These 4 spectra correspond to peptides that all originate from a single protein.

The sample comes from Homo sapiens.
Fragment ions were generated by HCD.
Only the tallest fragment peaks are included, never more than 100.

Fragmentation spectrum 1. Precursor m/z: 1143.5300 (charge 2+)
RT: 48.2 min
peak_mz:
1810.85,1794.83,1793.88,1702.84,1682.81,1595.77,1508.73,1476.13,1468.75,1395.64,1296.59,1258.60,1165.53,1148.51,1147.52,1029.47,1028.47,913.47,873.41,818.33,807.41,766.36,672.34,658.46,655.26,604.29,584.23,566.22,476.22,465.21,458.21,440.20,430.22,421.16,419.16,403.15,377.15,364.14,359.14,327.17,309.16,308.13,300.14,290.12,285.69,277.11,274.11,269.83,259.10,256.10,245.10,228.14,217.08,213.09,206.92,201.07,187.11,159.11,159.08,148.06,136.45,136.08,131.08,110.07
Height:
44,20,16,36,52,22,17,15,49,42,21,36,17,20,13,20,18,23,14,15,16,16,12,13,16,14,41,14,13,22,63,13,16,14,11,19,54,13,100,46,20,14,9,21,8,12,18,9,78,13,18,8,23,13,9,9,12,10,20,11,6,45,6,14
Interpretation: SAMSVQSSLVMHPIYAYGSEE
Certainty: almost certain, 99%
Ions assigned: b_4-H2O (359.14); y_2-H2O (259.10); b_5-H2O (458.21); b_4 (377.15); y_15 (1682.81); b_14 (1468.75); Imm-Y (136.08); y_16 (1810.85); y_12 (1395.64); y_5 (584.23); b_16 (1702.84); b_12 (1258.60); internal-SE (217.08); y_14 (1595.77); b_3 (290.12); y_11 (1296.59); y_9 13C (1029.47); b_2 (159.08); y_4-H2O (403.15); internal-GSE (274.11); y_9 (1028.47); y_10 (1165.53); y_13 (1508.73); b_15-H2O++ (807.41); y_6 (655.26); y_7 (818.33); Imm-H (110.07); internal-YGS (308.13); y_5-H2O (566.22); b_6 (604.29); y_4 (421.16); b_5 (476.22); y_3 (364.14); internal-GSE-H2O (256.10); y_10-H2O (1147.52); y_2 (277.11); internal-SV (187.11); y_1 (148.06); internal-SV-CO (159.11); internal-VQ (228.14); a_2 (131.08)

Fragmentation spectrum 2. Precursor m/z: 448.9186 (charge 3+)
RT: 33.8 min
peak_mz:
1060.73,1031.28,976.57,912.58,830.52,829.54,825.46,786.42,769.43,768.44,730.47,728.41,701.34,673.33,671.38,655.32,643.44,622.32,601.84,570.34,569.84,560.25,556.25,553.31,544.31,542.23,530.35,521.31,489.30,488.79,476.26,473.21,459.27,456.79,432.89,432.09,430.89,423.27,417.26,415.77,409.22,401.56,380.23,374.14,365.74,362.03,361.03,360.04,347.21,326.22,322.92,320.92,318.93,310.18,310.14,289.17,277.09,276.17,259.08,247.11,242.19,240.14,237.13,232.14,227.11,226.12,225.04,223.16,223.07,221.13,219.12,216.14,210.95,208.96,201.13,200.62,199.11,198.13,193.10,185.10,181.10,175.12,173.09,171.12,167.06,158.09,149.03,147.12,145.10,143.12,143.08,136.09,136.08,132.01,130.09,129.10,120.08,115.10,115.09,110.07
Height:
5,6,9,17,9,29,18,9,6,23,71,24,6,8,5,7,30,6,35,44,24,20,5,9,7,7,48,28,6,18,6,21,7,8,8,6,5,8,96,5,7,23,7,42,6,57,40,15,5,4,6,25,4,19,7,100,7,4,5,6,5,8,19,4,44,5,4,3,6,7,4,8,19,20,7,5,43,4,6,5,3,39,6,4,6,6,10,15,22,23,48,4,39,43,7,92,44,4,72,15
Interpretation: AAPEM[Oxidation]VSLLKRN
Certainty: almost certain, 99%
Ions assigned: y_2 (289.17); y_3 (417.26); a_2 (115.09); y_6 (730.47); b_2 (143.08); y_4 (530.35); internal-PEM[Oxidation] (374.14); y_10++ (601.84); y_5 (643.44); y_7 (829.54); y_9-CH4SO++ (521.31); y_10-CH4SO++ (569.84); y_10+++ (401.56); internal-PEM[Oxidation]V (473.21); internal-PEM[Oxidation]VS (560.25); y_8++ (488.79); y_8-CH4SO (912.58); y_9++ (553.31); y_8 (976.57); y_8-CH4SO++ (456.79); internal-PEM[Oxidation]VSL (673.33); b_3 (240.14); y_9-H2O++ (544.31); y_6++ (365.74); y_3-NH3++ (200.62)

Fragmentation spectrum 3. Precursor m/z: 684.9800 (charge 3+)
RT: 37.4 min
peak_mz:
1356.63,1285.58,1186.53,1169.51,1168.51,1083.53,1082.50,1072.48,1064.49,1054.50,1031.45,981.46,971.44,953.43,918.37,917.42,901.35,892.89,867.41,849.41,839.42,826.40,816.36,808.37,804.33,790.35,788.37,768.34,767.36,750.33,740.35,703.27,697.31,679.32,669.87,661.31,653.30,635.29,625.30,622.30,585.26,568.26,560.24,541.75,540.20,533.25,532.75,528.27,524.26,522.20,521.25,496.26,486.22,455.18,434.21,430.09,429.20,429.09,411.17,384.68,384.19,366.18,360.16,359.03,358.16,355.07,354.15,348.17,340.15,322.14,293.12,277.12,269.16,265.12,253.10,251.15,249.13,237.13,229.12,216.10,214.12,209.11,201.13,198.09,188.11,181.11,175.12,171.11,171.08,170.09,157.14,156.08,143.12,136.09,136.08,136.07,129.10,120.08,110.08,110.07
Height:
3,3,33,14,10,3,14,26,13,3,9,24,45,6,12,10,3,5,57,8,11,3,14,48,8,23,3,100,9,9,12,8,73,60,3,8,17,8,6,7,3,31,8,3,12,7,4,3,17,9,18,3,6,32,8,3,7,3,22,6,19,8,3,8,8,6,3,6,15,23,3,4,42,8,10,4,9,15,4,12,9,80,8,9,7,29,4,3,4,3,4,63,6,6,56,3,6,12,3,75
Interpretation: HAMN[Deamidated]LEAVNTYEGTHDIH
Certainty: almost certain, 99%
Ions assigned: b_7 (768.34); b_2 (209.11); Imm-H (110.07); b_6 (697.31); y_1 (156.08); y_6 (679.32); b_8 (867.41); Imm-Y (136.08); y_7 (808.37); y_8 (971.44); y_2 (269.16); y_10 (1186.53); b_4 (455.18); b_5 (568.26); a_2 (181.11); y_9 (1072.48); b_9 (981.46); y_7-H2O (790.35); b_3-H2O (322.14); internal-GTHD (411.17); y_3 (384.19); y_4 (521.25); b_3 (340.15); internal-TY-CO (237.13); b_10 (1082.50); y_10-NH3 (1169.51); b_10-H2O (1064.49); a_7 (740.35); internal-NT (216.10); a_8 (839.42); internal-HD (253.10); y_10-H2O (1168.51); internal-VN (214.12); b_7-H2O (750.33); internal-NT-H2O (198.09); y_6-H2O (661.31); b_8-H2O (849.41); internal-N[Deamidated]L-CO (201.13); y_3-H2O (366.18); internal-TY (265.12); b_8++ (434.21); y_5 (622.30); b_10-NH3++ (533.25); internal-N[Deamidated]LEA (429.20); internal-NT-CO (188.11); b_7++ (384.68); internal-AV-CO (143.12); y_8-H2O (953.43); y_8++ (486.22); b_16++ (892.89); y_2-H2O (251.15); b_10-H2O++ (532.75); internal-N[Deamidated]L (229.12); internal-THD (354.15); y_12 (1356.63); internal-YE (293.12); b_10++ (541.75); internal-AV (171.11); internal-MN[Deamidated]L (360.16)

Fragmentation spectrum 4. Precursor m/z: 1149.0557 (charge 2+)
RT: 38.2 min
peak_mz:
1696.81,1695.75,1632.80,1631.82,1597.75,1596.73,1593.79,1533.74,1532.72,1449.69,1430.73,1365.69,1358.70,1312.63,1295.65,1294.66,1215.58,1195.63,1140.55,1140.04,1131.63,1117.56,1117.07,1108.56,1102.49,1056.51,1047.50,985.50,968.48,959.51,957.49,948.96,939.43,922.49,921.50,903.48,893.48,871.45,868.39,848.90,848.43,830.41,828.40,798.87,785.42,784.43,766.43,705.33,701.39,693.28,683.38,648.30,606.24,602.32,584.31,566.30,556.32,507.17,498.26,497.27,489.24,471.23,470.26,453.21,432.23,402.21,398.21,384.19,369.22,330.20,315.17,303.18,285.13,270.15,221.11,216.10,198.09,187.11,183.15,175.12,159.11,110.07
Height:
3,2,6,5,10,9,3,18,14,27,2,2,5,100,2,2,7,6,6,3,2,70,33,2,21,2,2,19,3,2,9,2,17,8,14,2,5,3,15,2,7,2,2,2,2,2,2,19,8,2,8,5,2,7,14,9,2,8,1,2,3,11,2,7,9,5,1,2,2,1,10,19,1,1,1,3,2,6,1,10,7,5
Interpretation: SVQSSLVM[Oxidation]HPIYAYGSEEQR
Certainty: almost certain, 99%
Ions assigned: y_11 (1312.63); precursor-CH4SO++ 13C (1117.56); precursor-CH4SO++ (1117.07); y_12 (1449.69); y_9 (1102.49); y_6 (705.33); y_2 (303.18); b_9 (985.50); y_13-CH4SO 13C (1533.74); y_8 (939.43); y_7 (868.39); b_6-H2O (584.31); y_13-CH4SO (1532.72); b_9-CH4SO (921.50); b_5-H2O (471.23); y_1 (175.12); b_3 (315.17); a_9 (957.49); y_3 (432.23); y_13 (1596.73); b_7-H2O (683.38); b_7 (701.39); a_2 (159.11); y_10 (1215.58); b_8 (848.43); b_6 (602.32); b_11 (1195.63); precursor-NH3++ (1140.55); b_15-NH3 (1632.80); b_2 (187.11); b_15-H2O (1631.82); y_5 (648.30); b_4 (402.21); b_12 (1358.70); Imm-H (110.07); internal-QS (216.10); b_5 (489.24); b_11-CH4SO (1131.63); b_8-H2O (830.41); internal-QS-H2O (198.09); b_8-CH4SO (784.43); y_18-NH3++ (1047.50); y_13++ (798.87); b_4-H2O (384.19)

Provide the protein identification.
Glutaryl-CoA dehydrogenase, mitochondrial (GCDH, Q92947).

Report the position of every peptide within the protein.
SAMSVQSSLVMHPIYAYGSEE (139-159), SVQSSLVMHPIYAYGSEEQR (142-161), AAPEMVSLLKRN (362-373), HAMNLEAVNTYEGTHDIH (403-420).

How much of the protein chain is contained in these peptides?
12% (53 of 438 residues).